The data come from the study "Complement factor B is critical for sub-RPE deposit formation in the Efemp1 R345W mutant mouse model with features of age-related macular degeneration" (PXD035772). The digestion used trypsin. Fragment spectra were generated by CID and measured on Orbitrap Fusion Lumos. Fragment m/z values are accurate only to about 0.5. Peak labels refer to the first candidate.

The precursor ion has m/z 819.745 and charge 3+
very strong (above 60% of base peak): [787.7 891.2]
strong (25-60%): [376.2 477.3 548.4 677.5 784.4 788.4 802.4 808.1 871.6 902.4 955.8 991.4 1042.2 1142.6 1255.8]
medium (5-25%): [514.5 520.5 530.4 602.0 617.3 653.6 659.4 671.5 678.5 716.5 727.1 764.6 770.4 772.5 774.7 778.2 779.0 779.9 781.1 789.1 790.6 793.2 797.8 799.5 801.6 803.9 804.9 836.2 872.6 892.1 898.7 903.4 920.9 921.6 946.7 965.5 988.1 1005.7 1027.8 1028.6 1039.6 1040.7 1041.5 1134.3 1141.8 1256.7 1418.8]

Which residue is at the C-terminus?
Lysine, symbol K.

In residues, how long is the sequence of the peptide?
Length: 18 residues.

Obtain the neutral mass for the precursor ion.
M = (m/z − 1.00728) × 3 = 2456.213 Da.

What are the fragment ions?
376.2 (y1 +K[TMT6plex]), 548.4 (y3 +AT), 677.5 (y4 +E), 790.6 (y5 +L), 1005.7 (y7 +SQ), 836.2 (b5), 965.5 (b6 +E), 727.1 (b11 2+), 770.4 (b12 2+ +S), 891.2 (b14 2+ +QL), 955.8 (b15 2+ +E), 1041.5 (b17 2+ +AT), 530.4 (y3-H2O), 659.4 (y4-H2O), 772.5 (y5-H2O), 477.3 (y2 or b2), 991.4 (y16 2+ or b16 2+), 678.5 (y4 isotope)

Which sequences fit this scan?
#1 [TMT6plex]-SC[Carbamidomethyl]MVEESGTLESQLEATK[TMT6plex] [99%]

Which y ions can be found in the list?
y1, y3, y4, y5 and y7.